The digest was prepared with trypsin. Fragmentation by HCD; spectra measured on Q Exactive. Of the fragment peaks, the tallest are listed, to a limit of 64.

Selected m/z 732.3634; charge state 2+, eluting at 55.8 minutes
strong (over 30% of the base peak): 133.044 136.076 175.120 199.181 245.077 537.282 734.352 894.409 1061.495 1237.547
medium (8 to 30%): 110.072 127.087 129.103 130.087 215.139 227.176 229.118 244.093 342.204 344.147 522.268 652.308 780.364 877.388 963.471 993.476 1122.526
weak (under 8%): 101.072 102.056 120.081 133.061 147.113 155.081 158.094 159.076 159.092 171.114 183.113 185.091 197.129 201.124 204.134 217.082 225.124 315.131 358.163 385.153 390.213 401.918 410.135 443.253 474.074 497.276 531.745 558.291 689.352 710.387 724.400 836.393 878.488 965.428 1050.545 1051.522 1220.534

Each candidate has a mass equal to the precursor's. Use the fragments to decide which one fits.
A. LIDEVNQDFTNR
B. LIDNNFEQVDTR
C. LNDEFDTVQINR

The answer is A. Looking at matched b and y ions, we get 11 for A, 5 for B and 1 for C.

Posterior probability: 99%
Peak labels: a2 at 199.181; y7 at 894.409; y10 at 1237.547; y4 at 537.282; y1 at 175.120; internal DE at 245.077; b3 at 342.204; y8 at 993.476; b2 at 227.176; y9 at 1122.526; y5 at 652.308; internal QD at 244.093; y6 at 780.364; y7-17 at 877.388; internal ID at 229.118; internal DEV at 344.147; y3 at 390.213; immonium F at 120.081; internal ID-28 at 201.124; y10-17 at 1220.534; immonium Q at 101.072; internal IDE at 358.163; immonium E at 102.056; internal DE-28 at 217.082; y1-17 at 158.094